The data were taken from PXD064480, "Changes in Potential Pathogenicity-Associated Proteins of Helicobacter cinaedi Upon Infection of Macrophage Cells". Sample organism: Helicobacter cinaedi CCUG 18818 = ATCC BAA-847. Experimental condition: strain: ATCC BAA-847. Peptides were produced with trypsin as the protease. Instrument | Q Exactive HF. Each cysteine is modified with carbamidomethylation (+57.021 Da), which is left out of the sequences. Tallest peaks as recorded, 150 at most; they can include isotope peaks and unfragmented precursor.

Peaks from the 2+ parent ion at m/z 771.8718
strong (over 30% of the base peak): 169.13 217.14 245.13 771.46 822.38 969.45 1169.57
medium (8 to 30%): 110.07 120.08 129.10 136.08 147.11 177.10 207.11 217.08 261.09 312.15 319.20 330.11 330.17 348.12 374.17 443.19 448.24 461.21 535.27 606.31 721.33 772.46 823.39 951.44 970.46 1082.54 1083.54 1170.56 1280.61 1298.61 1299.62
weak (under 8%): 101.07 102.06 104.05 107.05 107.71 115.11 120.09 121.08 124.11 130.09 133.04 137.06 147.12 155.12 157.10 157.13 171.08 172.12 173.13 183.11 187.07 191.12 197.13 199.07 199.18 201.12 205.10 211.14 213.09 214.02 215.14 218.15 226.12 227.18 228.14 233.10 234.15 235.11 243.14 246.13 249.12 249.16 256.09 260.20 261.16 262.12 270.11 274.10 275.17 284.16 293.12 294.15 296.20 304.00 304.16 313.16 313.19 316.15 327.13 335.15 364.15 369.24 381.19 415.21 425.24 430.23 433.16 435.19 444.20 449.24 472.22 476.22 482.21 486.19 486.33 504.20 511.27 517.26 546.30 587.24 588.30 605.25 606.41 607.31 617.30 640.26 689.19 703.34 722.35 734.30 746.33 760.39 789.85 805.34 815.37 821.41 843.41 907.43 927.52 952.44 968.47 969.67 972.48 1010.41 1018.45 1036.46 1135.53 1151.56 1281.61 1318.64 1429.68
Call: IMESIFTN[+0.9840]ASETAK, probability 99%
Mods: deamidation on N8
Chemical formula: C66H107N15O25S
Error: +0.5 ppm
Intensity explained: 63%
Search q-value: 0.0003
Protein match: Glutamate dehydrogenase (gdhA, A0AAI8MPV1)
Neutral mass: 1541.729 Da
Order not shown by the fragments: I1-M2
Matched peaks: y1+ at 147.11, y2+ at 218.15, y3+ at 319.20, y4+ at 448.24, y5+ at 535.27, y6+ at 606.31, y7+ at 721.33, y8+ at 822.38, y9+ at 969.45, y10+ at 1082.54, y11+ at 1169.57, y12+ at 1298.61, b2+ at 245.13, b3+ at 374.17, b4+ at 461.21, y1-H2O+ at 129.10, y1-NH3+ at 130.09, y2-NH3+ at 201.12, y4-H2O+ at 430.23, y5-H2O+ at 517.26, y6-H2O+ at 588.30, y9-H2O+ at 951.44, y9-H2O++ at 476.22, y11-H2O+ at 1151.56, y12-H2O+ at 1280.61, b4-H2O+ at 443.19, b6-H2O+ at 703.34, a2+ at 217.14, int N[+0.9840]A at 187.07, int ES-H2O at 199.07, int ES at 217.08, int ME-CO at 233.10, int FT at 249.12, int N[+0.9840]AS-H2O at 256.09, int ME at 261.09, int IF at 261.16, int N[+0.9840]AS at 274.10, int MES-H2O at 330.11, int MES at 348.12, int FTN[+0.9840] at 364.15, int FTN[+0.9840]A at 435.19, int SIFT at 449.24, Imm-E at 102.06, Imm-M at 104.05, Imm-F at 120.08, Imm-F 13C at 121.08, b2+ 13C at 246.13, b4-H2O+ 13C at 444.20, y6+ 13C at 607.31, y8+ 13C at 823.39, y9-H2O+ 13C at 952.44, y9+ 13C at 970.46, y10+ 13C at 1083.54, y11+ 13C at 1170.56, y12-H2O+ 13C at 1281.61, y12+ 13C at 1299.62